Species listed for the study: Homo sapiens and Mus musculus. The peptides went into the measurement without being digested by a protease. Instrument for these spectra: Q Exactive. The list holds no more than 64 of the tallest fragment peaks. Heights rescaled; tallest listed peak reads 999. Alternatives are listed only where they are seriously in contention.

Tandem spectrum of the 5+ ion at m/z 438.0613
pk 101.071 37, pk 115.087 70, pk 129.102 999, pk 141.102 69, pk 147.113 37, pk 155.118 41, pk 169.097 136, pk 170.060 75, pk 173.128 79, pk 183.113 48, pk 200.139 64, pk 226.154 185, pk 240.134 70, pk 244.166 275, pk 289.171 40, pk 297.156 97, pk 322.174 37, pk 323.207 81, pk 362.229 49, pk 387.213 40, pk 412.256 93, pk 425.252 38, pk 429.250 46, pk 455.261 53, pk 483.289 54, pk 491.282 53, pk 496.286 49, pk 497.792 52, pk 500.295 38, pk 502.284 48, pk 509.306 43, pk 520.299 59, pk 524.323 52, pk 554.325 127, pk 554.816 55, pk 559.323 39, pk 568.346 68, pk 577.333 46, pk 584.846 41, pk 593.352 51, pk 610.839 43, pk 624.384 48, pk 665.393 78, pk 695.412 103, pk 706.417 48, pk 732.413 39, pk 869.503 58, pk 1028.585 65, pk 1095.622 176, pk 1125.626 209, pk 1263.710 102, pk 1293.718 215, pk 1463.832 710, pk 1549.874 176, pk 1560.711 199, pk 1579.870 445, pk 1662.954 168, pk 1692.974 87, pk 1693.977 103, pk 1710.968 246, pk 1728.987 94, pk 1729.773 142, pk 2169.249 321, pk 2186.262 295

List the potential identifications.
KAPAQKVPAQKATGQKAAPAPK
Reliability: 0.99

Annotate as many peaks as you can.
101.071 imm. Q, 129.102 y1-H2O+, 147.113 y1+, 183.113 b2-NH3+, 200.139 b2+, 226.154 y2-H2O+, 240.134 b5-NH3++, 244.166 y2+, 297.156 int(PAQ), 362.229 b7++, 412.256 y4+, 425.252 int(PAQK), 483.289 y5+, 496.286 b5+, 520.299 y11++, 554.325 y6+, 624.384 b6+, 665.393 y7-NH3+, 706.417 b7-NH3+, 732.413 y15++, 1463.832 y15+, 2186.262 p+

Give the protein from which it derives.
Large ribosomal subunit protein eL14 (RPL14, P50914, Homo sapiens), residues 172 to 193.

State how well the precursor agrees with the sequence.
Theoretical m/z = 438.0612, thus error = +0.3 ppm.

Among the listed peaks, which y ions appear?
y1, y2, y4, y5, y6, y11 and y15.